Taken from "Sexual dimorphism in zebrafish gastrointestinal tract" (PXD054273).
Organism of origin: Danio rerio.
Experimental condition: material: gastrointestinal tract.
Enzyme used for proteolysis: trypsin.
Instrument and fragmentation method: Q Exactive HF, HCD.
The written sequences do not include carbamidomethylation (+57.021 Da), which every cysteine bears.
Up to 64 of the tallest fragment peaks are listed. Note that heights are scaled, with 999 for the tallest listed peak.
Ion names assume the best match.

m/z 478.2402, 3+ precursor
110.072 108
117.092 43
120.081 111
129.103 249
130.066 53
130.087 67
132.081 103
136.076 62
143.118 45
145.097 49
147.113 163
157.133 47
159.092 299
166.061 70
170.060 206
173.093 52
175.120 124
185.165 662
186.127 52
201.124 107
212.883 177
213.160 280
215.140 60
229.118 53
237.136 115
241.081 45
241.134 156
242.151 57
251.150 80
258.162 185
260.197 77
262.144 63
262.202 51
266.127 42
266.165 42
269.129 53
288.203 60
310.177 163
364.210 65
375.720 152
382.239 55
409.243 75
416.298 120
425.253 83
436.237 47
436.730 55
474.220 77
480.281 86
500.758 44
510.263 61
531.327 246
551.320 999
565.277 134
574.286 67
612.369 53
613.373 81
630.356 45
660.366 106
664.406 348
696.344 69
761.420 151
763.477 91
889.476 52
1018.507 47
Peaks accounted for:
* 175.120 = y1 +R
* 288.203 = y2 +I
* 416.298 = y3 +K
* 531.327 = y4 +N(deam)
* 266.165 = y4++
* 660.366 = y5 +E
* 761.420 = y6 +T
* 889.476 = y7 +Q
* 1018.507 = y8 +E
* 574.286 = y9++ +E
* 436.237 = y7-H2O++
* 436.730 = y7-NH3++
* 500.758 = y8-H2O++
* 565.277 = y9-H2O++
* 258.162 = a2
* 474.220 = int(TEN(deam)K)
* 159.092 = imm. W
Possible identities:
1) WVEEQTEN(deam)KIR | 0.99
Modifications: deamidation on N8; Precursor mass error: -0.4 ppm; Share of listed intensity explained: 24%; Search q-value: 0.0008; Source protein: Leukocyte elastase inhibitor isoform X1 (serpinb1, A0AC58I2K6); Protein positions: 135-145; Order not shown by the fragments: W1-V2